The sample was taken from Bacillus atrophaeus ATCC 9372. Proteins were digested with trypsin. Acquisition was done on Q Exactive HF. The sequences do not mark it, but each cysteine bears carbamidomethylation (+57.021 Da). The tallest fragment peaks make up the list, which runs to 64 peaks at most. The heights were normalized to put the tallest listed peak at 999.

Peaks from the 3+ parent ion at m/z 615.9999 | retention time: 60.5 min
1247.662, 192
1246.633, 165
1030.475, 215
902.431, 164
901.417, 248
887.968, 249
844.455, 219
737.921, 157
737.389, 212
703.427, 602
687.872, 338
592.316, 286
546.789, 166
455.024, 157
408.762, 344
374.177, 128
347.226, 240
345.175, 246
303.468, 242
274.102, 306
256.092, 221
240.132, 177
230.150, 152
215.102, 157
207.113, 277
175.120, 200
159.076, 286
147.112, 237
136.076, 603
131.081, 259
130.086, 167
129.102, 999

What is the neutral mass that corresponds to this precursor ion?
1844.978 Da [(m/z − 1.00728) × 3].

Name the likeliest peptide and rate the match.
{"ASDVVKADDELDLKVTK": "very high"}

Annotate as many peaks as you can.
| m/z | ion |
|---|---|
| 129.102 | y1-18 |
| 130.086 | y1-17 |
| 131.081 | a2 |
| 147.112 | y1 |
| 159.076 | b2 |
| 215.102 | int DV |
| 230.150 | y2-18 |
| 256.092 | b3-18 |
| 274.102 | b3 |
| 347.226 | y3 |
| 408.762 | y7(2+) |
| 592.316 | y16(3+) |
| 687.872 | y12(2+) |
| 703.427 | y6 |
| 844.455 | y15(2+) |
| 887.968 | y16(2+) |
| 901.417 | b9 |
| 1030.475 | b10 |
| 1246.633 | y11 |